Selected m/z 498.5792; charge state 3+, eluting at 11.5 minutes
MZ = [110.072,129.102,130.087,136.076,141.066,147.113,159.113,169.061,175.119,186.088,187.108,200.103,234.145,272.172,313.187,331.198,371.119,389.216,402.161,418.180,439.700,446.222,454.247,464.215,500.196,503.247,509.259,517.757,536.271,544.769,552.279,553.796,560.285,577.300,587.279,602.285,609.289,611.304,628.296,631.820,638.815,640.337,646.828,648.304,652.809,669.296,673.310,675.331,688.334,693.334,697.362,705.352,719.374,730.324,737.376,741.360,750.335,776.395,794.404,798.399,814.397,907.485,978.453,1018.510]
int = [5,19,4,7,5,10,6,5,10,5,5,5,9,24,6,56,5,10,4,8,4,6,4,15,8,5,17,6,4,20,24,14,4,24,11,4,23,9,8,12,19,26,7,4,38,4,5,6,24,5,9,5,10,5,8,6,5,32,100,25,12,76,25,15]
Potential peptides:
  ANSDAQLGKYDPSK (99%)
Chemical formula: C63H100N18O24
Theoretical neutral mass: 1492.7158 Da
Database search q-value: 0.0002
Source protein: Fructose-bisphosphate aldolase (PPAR00522_LOCUS4779, A0A7S0USX9)
Location: 191-204
Fragment matches: 129.102 = y1-18, 130.087 = y1-17, 136.076 = imm(Y), 147.113 = y1, 169.061 = b2-17, 186.088 = b2, 200.103 = internal AQ, 234.145 = y2, 313.187 = y3-18, 331.198 = y3, 371.119 = b4-17, 402.161 = internal SDAQ, 446.222 = y4, 454.247 = y8^2, 464.215 = internal GKYD, 553.796 = y10^2, 609.289 = y5, 611.304 = y11^2, 719.374 = y6-18, 737.376 = y6, 776.395 = y7-18, 794.404 = y7, 907.485 = y8

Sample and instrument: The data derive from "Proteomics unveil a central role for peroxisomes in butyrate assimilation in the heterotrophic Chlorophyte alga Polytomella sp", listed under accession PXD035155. The biological material was derived from Polytomella sp. SAG 198.80. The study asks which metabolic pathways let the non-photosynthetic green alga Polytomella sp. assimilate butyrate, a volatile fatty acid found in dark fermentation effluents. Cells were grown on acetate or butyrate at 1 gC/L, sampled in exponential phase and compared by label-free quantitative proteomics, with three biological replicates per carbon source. The proteins underwent trypsin digestion. Spectra from Q Exactive HF.